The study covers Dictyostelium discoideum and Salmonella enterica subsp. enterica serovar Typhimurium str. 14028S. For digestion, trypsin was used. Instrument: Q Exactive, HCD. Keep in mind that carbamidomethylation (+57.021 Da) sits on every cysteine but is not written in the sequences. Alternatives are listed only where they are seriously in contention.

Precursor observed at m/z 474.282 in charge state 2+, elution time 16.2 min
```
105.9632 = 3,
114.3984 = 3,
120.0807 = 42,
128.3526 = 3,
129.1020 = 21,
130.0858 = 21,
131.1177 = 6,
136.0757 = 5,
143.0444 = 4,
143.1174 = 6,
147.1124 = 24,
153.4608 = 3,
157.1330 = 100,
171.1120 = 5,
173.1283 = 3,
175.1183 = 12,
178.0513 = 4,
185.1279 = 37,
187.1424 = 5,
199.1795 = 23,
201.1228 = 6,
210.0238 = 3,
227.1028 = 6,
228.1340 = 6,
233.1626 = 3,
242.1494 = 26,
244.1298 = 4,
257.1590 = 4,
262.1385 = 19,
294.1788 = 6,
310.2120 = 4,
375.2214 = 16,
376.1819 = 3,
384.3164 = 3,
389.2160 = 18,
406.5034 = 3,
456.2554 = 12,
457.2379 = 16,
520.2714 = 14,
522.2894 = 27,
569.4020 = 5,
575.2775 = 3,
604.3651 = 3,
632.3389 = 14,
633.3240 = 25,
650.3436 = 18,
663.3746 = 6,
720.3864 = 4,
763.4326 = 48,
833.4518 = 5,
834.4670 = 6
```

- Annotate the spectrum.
  147.1124 → y1 +K
262.1385 → y2 +D
375.2214 → y3 +L
522.2894 → y4 +F
650.3436 → y5 +Q
763.4326 → y6 +L
185.1279 → b2 +AL
129.1020 → y1-H2O
130.0858 → y1-NH3
244.1298 → y2-H2O
632.3389 → y5-H2O
633.3240 → y5-NH3
157.1330 → a2
242.1494 → LQ internal
376.1819 → FLD internal
389.2160 → LQF internal
120.0807 → immonium F

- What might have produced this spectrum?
  ALLQFLDK (prob. 99%)

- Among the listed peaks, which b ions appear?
  b2.

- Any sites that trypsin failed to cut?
  None present.

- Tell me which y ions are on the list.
  y1, y2, y3, y4, y5 and y6.